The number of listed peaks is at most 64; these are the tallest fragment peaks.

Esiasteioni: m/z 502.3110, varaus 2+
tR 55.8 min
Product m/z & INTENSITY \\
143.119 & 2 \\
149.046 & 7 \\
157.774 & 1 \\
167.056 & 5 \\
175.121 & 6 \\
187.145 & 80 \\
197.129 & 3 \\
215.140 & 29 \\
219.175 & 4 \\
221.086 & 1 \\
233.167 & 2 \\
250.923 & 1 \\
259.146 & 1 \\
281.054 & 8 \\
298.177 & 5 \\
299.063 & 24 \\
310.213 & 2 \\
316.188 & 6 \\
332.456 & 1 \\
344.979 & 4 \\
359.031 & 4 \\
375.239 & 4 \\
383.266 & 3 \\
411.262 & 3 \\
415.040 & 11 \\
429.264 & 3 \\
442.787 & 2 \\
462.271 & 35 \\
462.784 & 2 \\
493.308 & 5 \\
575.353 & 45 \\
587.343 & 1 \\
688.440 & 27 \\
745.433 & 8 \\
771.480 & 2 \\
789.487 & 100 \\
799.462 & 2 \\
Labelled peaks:
m/z 175.121: y1
m/z 187.145: a2
m/z 197.129: b2-H2O
m/z 215.140: b2
m/z 259.146: y2-NH3
m/z 298.177: b3-H2O
m/z 316.188: b3
m/z 375.239: y3
m/z 411.262: b4-H2O
m/z 442.787: y8-H2O^2+
m/z 462.271: y4
m/z 493.308: prec-H2O^2+
m/z 575.353: y5
m/z 688.440: y6
m/z 771.480: y7-H2O
m/z 789.487: y7
Interpretation: TLTLLSVTR (99%)
Mods: none; Monoisotopic mass: 1002.6073 Da; Share of listed intensity explained: 78%; Backbone bonds with an ion: 6 of 8; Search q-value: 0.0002; Residues the ladder does not order: T1-L2, V7-T8

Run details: Taxon: Homo sapiens. The peptides come from proteins digested with trypsin.